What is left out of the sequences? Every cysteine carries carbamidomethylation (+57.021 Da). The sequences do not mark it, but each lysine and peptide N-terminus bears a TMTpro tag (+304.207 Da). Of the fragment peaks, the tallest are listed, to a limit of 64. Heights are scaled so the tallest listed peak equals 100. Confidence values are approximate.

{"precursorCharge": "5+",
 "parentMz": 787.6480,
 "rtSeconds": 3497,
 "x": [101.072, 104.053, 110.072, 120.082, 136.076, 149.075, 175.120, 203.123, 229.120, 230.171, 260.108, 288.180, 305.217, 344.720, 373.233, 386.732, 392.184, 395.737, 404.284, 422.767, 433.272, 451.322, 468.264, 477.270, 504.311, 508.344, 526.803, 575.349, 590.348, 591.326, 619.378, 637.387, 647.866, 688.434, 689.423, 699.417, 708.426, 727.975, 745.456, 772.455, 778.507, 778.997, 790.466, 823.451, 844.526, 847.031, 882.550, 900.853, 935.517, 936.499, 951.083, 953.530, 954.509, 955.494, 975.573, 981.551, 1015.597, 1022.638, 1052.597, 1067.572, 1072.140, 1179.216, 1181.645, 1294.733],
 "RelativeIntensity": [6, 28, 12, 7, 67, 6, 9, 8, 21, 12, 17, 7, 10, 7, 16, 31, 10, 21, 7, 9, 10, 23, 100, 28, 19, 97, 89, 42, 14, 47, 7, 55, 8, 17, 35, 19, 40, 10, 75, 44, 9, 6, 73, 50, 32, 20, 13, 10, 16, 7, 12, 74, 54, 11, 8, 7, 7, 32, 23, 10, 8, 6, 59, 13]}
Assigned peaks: 101.072 immonium Q | 104.053 immonium M | 110.072 immonium H | 175.120 y1 | 305.217 cleaved tag | 433.272 b1 | 504.311 b2 | 575.349 b3 | 688.434 b4 | 699.417 y6 | 727.975 y10(2+) | 745.456 b5 | 778.507 y11(2+) | 844.526 b6 | 847.031 y12(2+) | 882.550 y13(2+) | 900.853 y21(3+) | 951.083 y14(2+) | 975.573 b7 | 1015.597 y15(2+) | 1022.638 y9 | 1072.140 y16(2+) | 1179.216 y18(2+)
Candidate: QAALGVMQMVEDTLIEHAHTKPLLPSQLVR
Posterior probability: 99%
Calculated mass: 3933.1829 Da; Intensity explained: 25%; Source protein: Insulin-degrading enzyme (Ide, Q9JHR7); Precursor neutral mass: 3933.204 Da
Probably co-isolated: VGEVTYVELLMDAEGK (3+, m/z 787.77): 451.322 y1 | 508.344 y2 | 590.348 b3 | 637.387 y3 | 708.426 y4 | 790.466 b5 | 823.451 y5 | 953.530 b6 | 1052.597 b7 | 1067.572 y7 | 1181.645 b8 | 1294.733 b9

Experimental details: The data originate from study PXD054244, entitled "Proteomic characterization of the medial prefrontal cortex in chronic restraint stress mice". Species of origin: Mus musculus. Sample details: material: medial prefrontal cortex. Enzyme used for proteolysis: trypsin. The data come from Orbitrap Fusion Lumos.